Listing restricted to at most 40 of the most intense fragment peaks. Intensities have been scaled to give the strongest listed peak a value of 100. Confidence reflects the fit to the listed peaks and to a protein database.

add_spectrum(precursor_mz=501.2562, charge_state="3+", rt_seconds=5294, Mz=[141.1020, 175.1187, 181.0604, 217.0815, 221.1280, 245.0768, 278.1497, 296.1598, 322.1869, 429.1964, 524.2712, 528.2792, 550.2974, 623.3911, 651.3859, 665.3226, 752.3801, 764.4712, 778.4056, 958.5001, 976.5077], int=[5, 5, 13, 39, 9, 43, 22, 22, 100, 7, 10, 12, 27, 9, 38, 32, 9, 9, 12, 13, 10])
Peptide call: DELAPPTLDLDFR - almost certain
PTMs: none; Matched intensity: 79%; Backbone bonds with an ion: 8 of 12; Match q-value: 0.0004; Source protein: Titin (Ttn, A2ASS6); Residues: 18602-18614; Protein's organism: Mus musculus; Residues the ladder does not order: D1-E2, L3-A4, P6-T7, L10-D11
Explained peaks:
175.12: y1
322.19: y2
550.30: y4
665.32: y5
778.41: y6
976.51: y8
245.08: b2
429.20: b4
958.50: y8-H2O
528.28: y9-H2O++
217.08: a2
278.15: int(PPT-H2O)
296.16: int(PPT)
524.27: int(PPTLD)

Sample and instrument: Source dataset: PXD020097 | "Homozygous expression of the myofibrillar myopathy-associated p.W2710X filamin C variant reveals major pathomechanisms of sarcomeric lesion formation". Origin (species): Mus musculus. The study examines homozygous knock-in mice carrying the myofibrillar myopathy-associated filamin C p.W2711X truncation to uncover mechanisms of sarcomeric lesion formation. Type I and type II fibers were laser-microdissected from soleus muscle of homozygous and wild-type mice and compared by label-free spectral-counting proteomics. Conditions of this sample: material: soleus muscle fiber sarcoplasm, laser-microdissected; extract: tryptic digest. Digested with trypsin. Data were collected on Q Exactive.